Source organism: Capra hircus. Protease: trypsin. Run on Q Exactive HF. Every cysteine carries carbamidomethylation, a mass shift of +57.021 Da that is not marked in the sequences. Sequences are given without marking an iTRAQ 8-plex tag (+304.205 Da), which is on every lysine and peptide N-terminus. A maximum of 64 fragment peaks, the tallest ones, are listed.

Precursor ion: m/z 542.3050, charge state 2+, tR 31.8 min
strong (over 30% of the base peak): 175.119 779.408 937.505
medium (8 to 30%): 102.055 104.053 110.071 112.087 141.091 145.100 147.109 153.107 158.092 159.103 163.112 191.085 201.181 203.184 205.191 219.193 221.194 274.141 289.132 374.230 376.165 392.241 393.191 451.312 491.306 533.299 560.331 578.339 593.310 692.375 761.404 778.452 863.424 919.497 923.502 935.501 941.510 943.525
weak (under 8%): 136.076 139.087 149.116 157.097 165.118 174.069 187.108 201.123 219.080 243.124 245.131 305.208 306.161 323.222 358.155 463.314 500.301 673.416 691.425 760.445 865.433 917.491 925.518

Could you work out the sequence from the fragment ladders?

Neutral precursor mass: 1082.595 Da, from m/z 542.3050 at charge 2+.

With water plus a proton (19.018) as the starting point, the y ladder from the C-terminus reads:
y1 175.119: +156.101 = R
y2 306.161: +131.042 = M
y3 393.191: +87.030 = S
y5 593.310: +200.119 = possibly L/I + S, or T + V (order not shown)
y6 692.375: +99.065 = V
Step from the last y ion to MH+: 391.23 = S with the terminal +304.21

b ions in order from the N-terminus, measured from a proton (1.007):
b1 392.241: +391.234 = S with the terminal +304.21
b2 491.306: +99.065 = V
b3 578.339: +87.033 = S
b4 691.425: +113.086 = L/I
b5 778.452: +87.027 = S
End of the b ladder to MH+ - H2O: 287.14 = possibly M + R, or T + W (order not shown)

Peptide match SVSLSMR; calc. mass 1082.606 Da. These steps cannot tell L from I.

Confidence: firm
Fragment ions: y1 at 175.119, y2 at 306.161, y3 at 393.191, y5 at 593.310, y6 at 692.375, b1 at 392.241, b2 at 491.306, b3 at 578.339, b4 at 691.425, b5 at 778.452, y1-17 at 158.092, y2-17 at 289.132, y3-17 at 376.165, y4-17(2+) at 245.131, b3-18 at 560.331, b4-18 at 673.416, b5-18 at 760.445, a2 at 463.314, precursor-18(2+) at 533.299, immonium M at 104.053, immonium R-17 at 112.087